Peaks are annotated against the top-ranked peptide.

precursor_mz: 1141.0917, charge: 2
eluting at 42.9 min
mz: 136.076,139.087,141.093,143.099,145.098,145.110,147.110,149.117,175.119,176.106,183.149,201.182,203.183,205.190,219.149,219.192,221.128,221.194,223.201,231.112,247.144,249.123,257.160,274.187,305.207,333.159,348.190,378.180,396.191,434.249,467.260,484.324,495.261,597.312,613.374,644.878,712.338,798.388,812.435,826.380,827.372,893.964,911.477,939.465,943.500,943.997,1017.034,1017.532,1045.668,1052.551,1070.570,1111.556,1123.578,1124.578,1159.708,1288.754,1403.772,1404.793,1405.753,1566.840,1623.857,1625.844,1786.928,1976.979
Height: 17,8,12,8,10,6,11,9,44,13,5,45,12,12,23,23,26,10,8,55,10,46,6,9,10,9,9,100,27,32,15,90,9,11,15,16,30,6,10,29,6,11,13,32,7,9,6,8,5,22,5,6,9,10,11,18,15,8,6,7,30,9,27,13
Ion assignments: 175.12 = y1 +R, 274.19 = y2 +V, 484.32 = y4 +PI, 1045.67 = y6 +K[+304.2054]E, 1159.71 = y7 +N, 1288.75 = y8 +E, 644.88 = y8^2, 1403.77 = y9 +D, 1566.84 = y10 +Y, 1623.86 = y11 +G, 812.44 = y11^2, 1786.93 = y12 +Y, 893.96 = y12^2, 943.50 = y13^2 +V, 1017.03 = y14^2 +F, 249.12 = b2 +FT, 396.19 = b3 +F, 495.26 = b4 +V, 257.16 = y2-17, 231.11 = b2-18, 378.18 = b3-18, 221.13 = a2, 219.15 = int. FV-28, 247.14 = int. FV, 348.19 = int. TFV, 136.08 = Y immonium, 944.00 = y13^2 isotope, 1017.53 = y14^2 isotope
Leading candidate: FTFVYGYDENK[+304.2054]EPIVR [high]
Mods: an iTRAQ 8-plex tag on K11; Mass error: -2.0 ppm

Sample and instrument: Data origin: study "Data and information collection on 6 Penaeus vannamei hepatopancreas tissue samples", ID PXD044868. This sample is of Penaeus vannamei origin. Conditions of this sample: material: hepatopancreas; treatment: white spot syndrome virus infection; time: 12 h post infection. Proteins were subjected to digestion with trypsin. Measured on Q Exactive HF.